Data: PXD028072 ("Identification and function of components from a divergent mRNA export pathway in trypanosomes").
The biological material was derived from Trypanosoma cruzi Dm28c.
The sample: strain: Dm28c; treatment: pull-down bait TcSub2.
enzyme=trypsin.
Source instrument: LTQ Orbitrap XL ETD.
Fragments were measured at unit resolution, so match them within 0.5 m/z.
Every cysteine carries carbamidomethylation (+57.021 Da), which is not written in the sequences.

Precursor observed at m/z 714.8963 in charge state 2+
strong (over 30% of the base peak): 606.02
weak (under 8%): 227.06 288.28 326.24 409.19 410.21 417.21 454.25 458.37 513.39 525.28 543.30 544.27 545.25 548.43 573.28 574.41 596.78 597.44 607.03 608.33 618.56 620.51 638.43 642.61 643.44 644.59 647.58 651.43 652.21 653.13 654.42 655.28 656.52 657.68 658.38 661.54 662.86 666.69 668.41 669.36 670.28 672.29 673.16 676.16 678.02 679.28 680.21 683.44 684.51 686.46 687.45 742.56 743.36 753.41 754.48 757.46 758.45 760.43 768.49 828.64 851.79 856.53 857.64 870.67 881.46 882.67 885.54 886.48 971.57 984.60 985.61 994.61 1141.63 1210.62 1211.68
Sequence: AFPEVQALDGLLR (confidence 99%)
Mods: none
Calculated monoisotopic mass: 1427.7773 Da
Error: +0.5 ppm
Explained intensity: 66%
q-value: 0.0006
Order not fixed by the main ion series: A1-F2, P3-E4, G10-R13
Explained peaks: 458.37 = y4+; 544.27 = b5+; 545.25 = b5+ M+1; 573.28 = y5+; 574.41 = y5+ M+1; 606.02 = y11++; 669.36 = y6-NH3+; 670.28 = y6-NH3+ M+1; 672.29 = b6+; 673.16 = b6+ M+1; 686.46 = y6+; 757.46 = y7+; 758.45 = y7+ M+1; 856.53 = b8+; 857.64 = b8+ M+1; 885.54 = y8+; 886.48 = y8+ M+1; 971.57 = b9+; 984.60 = y9+; 985.61 = y9+ M+1; 1210.62 = y11+; 1211.68 = y11+ M+1